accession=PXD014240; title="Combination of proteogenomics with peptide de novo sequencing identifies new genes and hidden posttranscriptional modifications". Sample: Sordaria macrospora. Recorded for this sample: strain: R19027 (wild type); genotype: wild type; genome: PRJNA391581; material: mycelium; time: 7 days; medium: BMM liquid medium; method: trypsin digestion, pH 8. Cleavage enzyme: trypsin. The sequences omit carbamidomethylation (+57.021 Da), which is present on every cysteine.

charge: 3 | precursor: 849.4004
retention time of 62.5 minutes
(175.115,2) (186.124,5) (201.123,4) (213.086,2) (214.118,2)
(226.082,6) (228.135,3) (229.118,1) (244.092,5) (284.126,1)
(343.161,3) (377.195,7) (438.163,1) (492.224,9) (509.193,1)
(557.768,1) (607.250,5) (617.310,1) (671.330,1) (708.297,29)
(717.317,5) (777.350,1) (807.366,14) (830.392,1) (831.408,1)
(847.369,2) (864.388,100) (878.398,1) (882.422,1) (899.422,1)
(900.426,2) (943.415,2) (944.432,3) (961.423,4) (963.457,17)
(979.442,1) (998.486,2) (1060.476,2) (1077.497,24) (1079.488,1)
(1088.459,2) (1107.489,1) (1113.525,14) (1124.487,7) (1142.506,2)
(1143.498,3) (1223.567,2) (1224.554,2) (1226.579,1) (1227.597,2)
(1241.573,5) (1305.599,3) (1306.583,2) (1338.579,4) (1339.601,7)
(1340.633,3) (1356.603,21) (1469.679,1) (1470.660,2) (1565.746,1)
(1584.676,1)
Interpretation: ENPDAIHTTYVDINVGVTDDMAR
Posterior probability: 99%
Molecular formula: C107H168N30O40S | Mass error: +1.5 ppm | Share of listed intensity explained: 81% | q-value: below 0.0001 | Source protein: Succinate--CoA ligase [ADP-forming] subunit beta, mitochondrial (SMACR_00014, A0A8S8ZFW9) | Species: Sordaria macrospora | Precursor neutral mass: 2545.179 Da | Order not fixed by the main ion series: E1-N2, P3-H7, M21-R23
Annotation: 186.124: NV-CO internal; 201.123: VT internal; 213.086: PD internal; 214.118: NV internal; 226.082: b2-H2O; 228.135: IN internal; 229.118: DI internal; 244.092: b2; 284.126: PDA internal; 343.161: DIN internal; 377.195: y3; 438.163: b4-H2O; 492.224: y4; 509.193: b5-H2O; 607.250: y5; 708.297: y6; 777.350: b7; 807.366: y7; 847.369: y8-NH3; 864.388: y8; 878.398: b8; 963.457: y9; 979.442: b9; 1060.476: y10-NH3; 1077.497: y10; 1124.487: b10-H2O; 1142.506: b10; 1223.567: b11-H2O; 1224.554: b11-NH3; 1241.573: b11; 1305.599: y12; 1338.579: b12-H2O; 1356.603: b12; 1469.679: b13